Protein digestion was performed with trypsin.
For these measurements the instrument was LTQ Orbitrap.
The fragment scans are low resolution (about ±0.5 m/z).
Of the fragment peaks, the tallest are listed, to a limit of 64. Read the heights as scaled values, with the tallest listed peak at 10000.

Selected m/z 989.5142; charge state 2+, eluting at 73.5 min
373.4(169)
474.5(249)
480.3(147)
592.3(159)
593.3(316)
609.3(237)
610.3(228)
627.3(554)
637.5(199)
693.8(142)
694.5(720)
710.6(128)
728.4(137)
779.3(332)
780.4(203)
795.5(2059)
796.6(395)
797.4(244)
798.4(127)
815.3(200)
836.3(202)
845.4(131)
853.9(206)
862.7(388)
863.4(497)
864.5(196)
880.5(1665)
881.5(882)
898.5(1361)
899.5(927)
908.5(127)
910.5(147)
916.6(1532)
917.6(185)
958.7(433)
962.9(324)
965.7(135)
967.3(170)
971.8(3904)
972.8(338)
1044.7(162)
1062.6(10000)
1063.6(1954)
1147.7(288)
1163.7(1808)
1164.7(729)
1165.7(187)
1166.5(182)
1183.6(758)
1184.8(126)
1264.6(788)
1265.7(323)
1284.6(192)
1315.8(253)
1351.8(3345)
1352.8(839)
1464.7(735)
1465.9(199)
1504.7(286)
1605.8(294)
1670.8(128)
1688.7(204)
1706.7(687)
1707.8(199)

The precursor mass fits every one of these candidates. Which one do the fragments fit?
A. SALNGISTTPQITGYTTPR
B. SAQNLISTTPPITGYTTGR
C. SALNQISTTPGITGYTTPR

Candidate C: SALNQISTTPGITGYTTPR.

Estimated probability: 99%
Matched peaks:
1062.6  y10
1351.8  y13
795.5  y7
1063.6  y10 iso1
1163.7  y11
916.6  b9
898.5  b9-H2O
1352.8  y13 iso1
1264.6  y12
1183.6  b12
1464.7  y14
1164.7  y11 iso1
694.5  y6
627.3  b6
796.6  y7 iso1
1265.7  y12 iso1
1605.8  b16
1504.7  b15
609.3  b6-H2O
853.9  y16++
815.3  b8
1465.9  y14 iso1
917.6  b9 iso1
908.5  y8
1184.8  b12 iso1